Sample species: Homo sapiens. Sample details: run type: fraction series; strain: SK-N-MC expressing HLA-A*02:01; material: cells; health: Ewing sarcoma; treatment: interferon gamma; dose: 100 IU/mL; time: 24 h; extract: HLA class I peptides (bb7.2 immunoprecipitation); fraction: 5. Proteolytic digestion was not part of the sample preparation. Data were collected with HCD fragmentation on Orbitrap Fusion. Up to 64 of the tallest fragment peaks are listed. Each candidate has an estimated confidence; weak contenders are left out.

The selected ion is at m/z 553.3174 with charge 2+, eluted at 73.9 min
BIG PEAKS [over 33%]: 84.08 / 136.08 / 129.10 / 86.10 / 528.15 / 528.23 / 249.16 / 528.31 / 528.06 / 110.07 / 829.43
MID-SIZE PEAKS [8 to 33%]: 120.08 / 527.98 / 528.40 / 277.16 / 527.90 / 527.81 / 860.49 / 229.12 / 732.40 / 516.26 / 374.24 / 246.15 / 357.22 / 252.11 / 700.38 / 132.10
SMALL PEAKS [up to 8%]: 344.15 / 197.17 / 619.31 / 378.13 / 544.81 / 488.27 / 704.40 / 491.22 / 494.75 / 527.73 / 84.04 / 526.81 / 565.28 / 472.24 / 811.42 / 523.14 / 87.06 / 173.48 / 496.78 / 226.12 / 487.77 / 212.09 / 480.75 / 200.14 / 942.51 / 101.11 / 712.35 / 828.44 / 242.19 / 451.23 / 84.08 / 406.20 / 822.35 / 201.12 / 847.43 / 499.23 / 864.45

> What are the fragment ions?
  132.10 y1
  246.15 y2
  374.24 y3
  864.45 y7
  242.19 b2
  357.22 b3
  472.24 b4
  619.31 b5
  732.40 b6
  860.49 b7
  487.77 b8++
  229.12 y2-NH3
  847.43 y7-NH3
  480.75 y8-NH3++
  101.11 a1
  704.40 a6
  544.81 prec-NH3++
  344.15 int(LDD)
  378.13 int(DDF)
  491.22 int(LDDF)
  84.08 immonium K-NH3
  86.10 immonium L/I
  87.06 immonium N
  120.08 immonium F

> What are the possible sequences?
KLDDFIKNL - 0.99
Probable co-eluting peptide: YLEAIHNFV (2+, m/z 553.29): b2 277.16, b3 406.20, y4 516.26, y6 700.38, y7 829.43, y8 942.51